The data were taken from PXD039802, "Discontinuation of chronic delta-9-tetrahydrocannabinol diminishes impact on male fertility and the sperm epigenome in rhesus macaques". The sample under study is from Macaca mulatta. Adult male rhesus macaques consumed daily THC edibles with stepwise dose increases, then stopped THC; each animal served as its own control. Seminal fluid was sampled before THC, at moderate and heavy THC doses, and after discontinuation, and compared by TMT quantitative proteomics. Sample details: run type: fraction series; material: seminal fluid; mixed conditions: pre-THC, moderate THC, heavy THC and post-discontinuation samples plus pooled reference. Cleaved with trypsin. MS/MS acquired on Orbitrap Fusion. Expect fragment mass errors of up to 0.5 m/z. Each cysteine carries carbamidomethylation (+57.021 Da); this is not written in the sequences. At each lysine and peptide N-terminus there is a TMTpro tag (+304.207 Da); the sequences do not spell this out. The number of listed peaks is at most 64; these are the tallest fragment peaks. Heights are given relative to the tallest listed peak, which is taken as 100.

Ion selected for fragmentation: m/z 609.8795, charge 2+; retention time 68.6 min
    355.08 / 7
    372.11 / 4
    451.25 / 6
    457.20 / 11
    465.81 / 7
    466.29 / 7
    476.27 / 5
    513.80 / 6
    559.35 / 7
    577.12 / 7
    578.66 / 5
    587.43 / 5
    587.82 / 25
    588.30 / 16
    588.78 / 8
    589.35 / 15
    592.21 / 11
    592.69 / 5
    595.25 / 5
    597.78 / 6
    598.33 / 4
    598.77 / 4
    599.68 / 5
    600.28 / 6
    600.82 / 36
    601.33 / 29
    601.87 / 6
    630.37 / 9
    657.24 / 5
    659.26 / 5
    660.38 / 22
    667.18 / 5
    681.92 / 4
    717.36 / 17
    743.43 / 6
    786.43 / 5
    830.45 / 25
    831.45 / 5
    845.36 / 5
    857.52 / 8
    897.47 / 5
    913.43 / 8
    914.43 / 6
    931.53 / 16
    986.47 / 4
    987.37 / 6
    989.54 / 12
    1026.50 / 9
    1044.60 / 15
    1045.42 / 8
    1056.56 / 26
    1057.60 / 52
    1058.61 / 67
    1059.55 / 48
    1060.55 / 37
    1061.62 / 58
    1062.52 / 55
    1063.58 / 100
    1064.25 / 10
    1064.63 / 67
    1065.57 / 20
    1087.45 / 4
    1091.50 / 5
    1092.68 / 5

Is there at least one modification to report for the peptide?
No, none to report.

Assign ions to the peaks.
y5 at 559.35 | y6 at 630.37 | y7 at 743.43 | y8 at 857.52 | b2 at 476.27 | b3 at 589.35 | b4 at 660.38 | b5 at 717.36 | b6 at 830.45 | b7 at 931.53 | b8 at 1044.60 | b7-18 at 913.43 | b8-18 at 1026.50 | parent-18^2 at 600.82 | b6+i at 831.45 | b8+i at 1045.42

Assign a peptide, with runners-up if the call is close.
GNLAGLTLR (prob. 99%)

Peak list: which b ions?
b2, b3, b4, b5, b6, b7 and b8.

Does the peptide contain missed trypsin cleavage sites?
There are none.

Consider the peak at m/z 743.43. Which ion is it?
That's y7 at m/z 743.43, in other words the last 7 residues (LAGLTLR), charge 1+.